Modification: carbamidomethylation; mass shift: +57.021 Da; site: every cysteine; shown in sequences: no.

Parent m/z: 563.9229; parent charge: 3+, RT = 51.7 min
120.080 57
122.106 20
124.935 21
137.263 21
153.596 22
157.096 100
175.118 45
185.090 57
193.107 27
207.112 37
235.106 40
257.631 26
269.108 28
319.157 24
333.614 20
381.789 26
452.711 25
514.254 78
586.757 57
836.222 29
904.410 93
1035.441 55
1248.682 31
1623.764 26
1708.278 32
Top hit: SPSFVHMGAFDHMAR (0.90)
Chemical formula: C74H108N22O20S2
Theoretical neutral mass: 1688.7552 Da
Error: -4.9 ppm
Matched intensity: 72%
Protein match: NADH-quinone oxidoreductase, subunits C and D (nuoCD, A0A0K2G8R0)
Observed mass: 1688.747 Da
Residues the ladder does not order: S1-P2, S3-V5, G8-D11, H12-A14
Assignments:
a_2	157.096
y_8	904.410
y_4	514.254
y_10^2	586.757
b_2	185.090
imm F	120.080
y_9	1035.441
y_1	175.118
internal SF	235.106
internal SF-CO	207.112
internal HM	269.108
y_4^2	257.631
y_8^2	452.711
b_6-H2O^2	319.157

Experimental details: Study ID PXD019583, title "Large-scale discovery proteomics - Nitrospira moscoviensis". This sample is of Nitrospira moscoviensis origin. Recorded for this sample: run type: fraction series; strain: M-1; genome: NZ_CP011801.1; material: cells; medium: NOB mineral salts medium with nitrite; setting: membrane bioreactor, steady state; extract: soluble protein fraction, high pH reversed-phase fractionated; fraction: high pH fraction 7. The proteins were cleaved with trypsin. Instrument = Q Exactive.